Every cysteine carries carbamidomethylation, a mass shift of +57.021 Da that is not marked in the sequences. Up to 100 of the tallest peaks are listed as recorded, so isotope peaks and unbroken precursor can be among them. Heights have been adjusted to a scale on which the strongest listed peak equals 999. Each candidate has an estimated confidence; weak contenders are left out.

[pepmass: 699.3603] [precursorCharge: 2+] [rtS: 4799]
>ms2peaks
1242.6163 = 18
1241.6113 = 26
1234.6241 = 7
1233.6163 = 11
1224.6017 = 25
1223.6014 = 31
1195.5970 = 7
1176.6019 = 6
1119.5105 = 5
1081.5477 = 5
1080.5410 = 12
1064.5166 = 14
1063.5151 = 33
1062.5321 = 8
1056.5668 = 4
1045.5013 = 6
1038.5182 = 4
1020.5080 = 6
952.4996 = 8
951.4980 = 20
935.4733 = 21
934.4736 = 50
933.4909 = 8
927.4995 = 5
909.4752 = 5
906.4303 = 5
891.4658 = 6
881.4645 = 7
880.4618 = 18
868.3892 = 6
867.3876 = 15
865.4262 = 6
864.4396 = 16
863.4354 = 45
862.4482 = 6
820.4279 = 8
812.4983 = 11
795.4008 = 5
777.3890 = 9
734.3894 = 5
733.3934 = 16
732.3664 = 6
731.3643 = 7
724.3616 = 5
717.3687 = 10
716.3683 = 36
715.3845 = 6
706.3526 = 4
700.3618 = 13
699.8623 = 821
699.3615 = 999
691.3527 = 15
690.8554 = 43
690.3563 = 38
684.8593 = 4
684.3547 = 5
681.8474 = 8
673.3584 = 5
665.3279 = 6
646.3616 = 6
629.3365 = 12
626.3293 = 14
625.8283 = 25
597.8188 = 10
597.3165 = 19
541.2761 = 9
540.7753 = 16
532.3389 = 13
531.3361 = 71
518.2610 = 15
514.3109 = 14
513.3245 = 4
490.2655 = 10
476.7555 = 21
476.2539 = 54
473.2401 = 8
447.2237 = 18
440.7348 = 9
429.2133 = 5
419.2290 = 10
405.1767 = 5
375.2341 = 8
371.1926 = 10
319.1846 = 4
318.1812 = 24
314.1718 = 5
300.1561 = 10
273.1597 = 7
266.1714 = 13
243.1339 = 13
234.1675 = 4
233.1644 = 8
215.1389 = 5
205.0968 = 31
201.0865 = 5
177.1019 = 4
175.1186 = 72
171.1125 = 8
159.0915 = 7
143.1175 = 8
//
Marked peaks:
- y1 +R, 175.1186
- y4 +SLR, 531.3361
- y5 +D, 646.3616
- y6 +S, 733.3934
- y7 +F, 880.4618
- y7^2, 440.7348
- y8 +A, 951.4980
- y8^2, 476.2539
- y9 +E, 1080.5410
- y9^2, 540.7753
- y10^2 +L, 597.3165
- y11^2 +G, 625.8283
- b2 +FG, 205.0968
- b3 +L, 318.1812
- b4 +E, 447.2237
- b5 +A, 518.2610
- b6 +F, 665.3279
- b8 +SD, 867.3876
- b11 +SLR, 1223.6014
- y4-18, 513.3245
- y4-17, 514.3109
- y5-17, 629.3365
- y6-18, 715.3845
- y6-17, 716.3683
- y7-18, 862.4482
- y7-17, 863.4354
- y8-18, 933.4909
- y8-17, 934.4736
- y9-18, 1062.5321
- y9-17, 1063.5151
- y10-17, 1176.6019
- y11-17, 1233.6163
- b4-18, 429.2133
- a2, 177.1019
- a4, 419.2290
- a5, 490.2655
- p-18^2, 690.3563
- p^2, 699.3615
- GL-28 internal, 143.1175
- GL internal, 171.1125
- EA internal, 201.0865
- LE-28 internal, 215.1389
- LE internal, 243.1339
- GLE internal, 300.1561
- LEA internal, 314.1718
- GLEA internal, 371.1926
- b3 13C, 319.1846
- y8^2 13C, 476.7555
- y4 13C, 532.3389
- y9^2 13C, 541.2761
- y10^2 13C, 597.8188
- y11^2 13C, 626.3293
- p-18^2 13C, 690.8554
- p-18^2 13C2, 691.3527
- p^2 13C, 699.8623
- p^2 13C2, 700.3618
- y6-17 13C, 717.3687
- y7-17 13C, 864.4396
- b8 13C, 868.3892
- y7 13C, 881.4645
- y8-17 13C, 935.4733
- y8 13C, 952.4996
- y9-17 13C, 1064.5166
- y9 13C, 1081.5477
- b11 13C, 1224.6017
- y11-17 13C, 1234.6241
Shortlist:
- FGLEAFSDSLRR (confidence 99%)
Mods: none | Matched intensity: 92% | Cleavages seen: 9 of 11 | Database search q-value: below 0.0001 | Source protein: Retinol dehydrogenase 5 (RDH5, Q92781) | Position in protein: 180-191 | Taxon: Homo sapiens | Precursor neutral mass: 1396.706 Da | Order not fixed by the main ion series: S9-R11

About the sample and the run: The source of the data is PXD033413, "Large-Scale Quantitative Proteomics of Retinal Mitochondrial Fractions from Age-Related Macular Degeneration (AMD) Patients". Biological source: Homo sapiens. The sample: material: retinal pigment epithelium, organelle-enriched fraction; clinical group: early AMD (Minnesota Grading System stage 2). Peptides were produced with trypsin as the protease. Acquired on Orbitrap Fusion Lumos.